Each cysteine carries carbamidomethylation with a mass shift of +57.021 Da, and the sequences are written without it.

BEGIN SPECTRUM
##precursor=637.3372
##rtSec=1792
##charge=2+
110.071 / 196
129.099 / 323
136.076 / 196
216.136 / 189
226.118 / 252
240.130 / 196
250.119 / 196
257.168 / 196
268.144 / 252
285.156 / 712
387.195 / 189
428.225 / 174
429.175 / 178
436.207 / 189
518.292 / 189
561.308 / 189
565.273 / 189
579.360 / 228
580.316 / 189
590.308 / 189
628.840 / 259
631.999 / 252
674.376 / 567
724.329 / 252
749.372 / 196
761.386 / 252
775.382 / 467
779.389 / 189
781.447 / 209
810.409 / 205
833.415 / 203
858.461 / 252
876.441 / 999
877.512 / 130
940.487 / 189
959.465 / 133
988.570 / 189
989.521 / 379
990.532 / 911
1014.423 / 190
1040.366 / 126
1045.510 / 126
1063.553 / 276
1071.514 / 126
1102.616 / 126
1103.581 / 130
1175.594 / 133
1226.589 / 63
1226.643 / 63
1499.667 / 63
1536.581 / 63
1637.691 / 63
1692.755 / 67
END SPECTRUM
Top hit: NGLLSDLKEER
Chance of being right: 0.99
Modifications: none
Theoretical neutral mass: 1272.6674 Da
Cleavages seen: 6 of 10
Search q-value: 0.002
Neutral mass: 1272.660 Da
Order not fixed by the main ion series: S5-D6, K8-R11
Explained peaks:
- b3+, 285.16
- y4+, 561.31
- y10++, 580.32
- precursor-NH3++, 628.84
- y5+, 674.38
- y7+, 876.44
- y8+, 989.52
- y9+, 1102.62

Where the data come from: Origin (species): Cyprinus carpio. Sample conditions: material: skin mucus; treatment: Ichthyophthirius multifiliis exposure by cohabitation; time: 1 day post-exposure; group: exposed 1 day. Protease used: trypsin. The instrument in this experiment was TripleTOF 5600.